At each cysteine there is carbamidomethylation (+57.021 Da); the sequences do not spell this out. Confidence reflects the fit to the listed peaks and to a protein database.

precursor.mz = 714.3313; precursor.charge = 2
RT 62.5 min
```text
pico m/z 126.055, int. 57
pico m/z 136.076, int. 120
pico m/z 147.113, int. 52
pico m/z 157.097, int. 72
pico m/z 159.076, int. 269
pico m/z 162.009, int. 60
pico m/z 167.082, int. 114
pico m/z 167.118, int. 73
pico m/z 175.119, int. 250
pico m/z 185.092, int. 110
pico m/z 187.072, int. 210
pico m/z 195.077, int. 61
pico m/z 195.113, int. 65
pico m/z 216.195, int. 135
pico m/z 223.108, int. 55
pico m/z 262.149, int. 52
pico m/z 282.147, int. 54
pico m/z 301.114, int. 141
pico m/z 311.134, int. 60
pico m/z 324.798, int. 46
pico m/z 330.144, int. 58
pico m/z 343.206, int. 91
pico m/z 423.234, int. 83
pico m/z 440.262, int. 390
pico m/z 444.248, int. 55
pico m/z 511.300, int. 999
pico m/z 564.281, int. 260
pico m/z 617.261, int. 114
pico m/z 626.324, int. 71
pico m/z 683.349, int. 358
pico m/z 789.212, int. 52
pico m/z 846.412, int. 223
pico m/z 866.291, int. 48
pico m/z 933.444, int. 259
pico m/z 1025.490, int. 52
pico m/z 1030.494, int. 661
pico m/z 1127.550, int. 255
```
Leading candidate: DANPPSYGDAPPAR (prob. 0.99)
PTMs: none; Chemical formula: C61H90N18O22; Error: +0.2 ppm; Backbone bonds with an ion: 11 of 13; Protein match: Uncharacterized protein (KXV57_009229, A0A229WS26); Position in protein: 271-284; Protein's organism: Aspergillus fumigatus
Fragment assignments:
- 136.076: Imm-Y
- 157.097: internal PS-CO
- 159.076: a2+
- 167.082: internal PS-H2O
- 167.118: internal PP-CO
- 175.119: y1+
- 185.092: internal PS
- 187.072: b2+
- 195.113: internal PP
- 282.147: internal PPS
- 301.114: b3+
- 343.206: y3+
- 423.234: y4-NH3+
- 440.262: y4+
- 511.300: y5+
- 564.281: y11++
- 617.261: internal PPSYGD
- 626.324: y6+
- 683.349: y7+
- 846.412: y8+
- 933.444: y9+
- 1030.494: y10+
- 1127.550: y11+

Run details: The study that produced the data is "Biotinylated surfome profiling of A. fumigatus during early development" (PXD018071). Sample organism: Aspergillus fumigatus CEA10. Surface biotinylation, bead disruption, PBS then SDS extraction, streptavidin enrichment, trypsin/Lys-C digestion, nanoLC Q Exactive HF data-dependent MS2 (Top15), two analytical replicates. The sample: strain: CEA10; extract: SDS buffer extract. enzyme=trypsin. Instrument of acquisition: Q Exactive HF.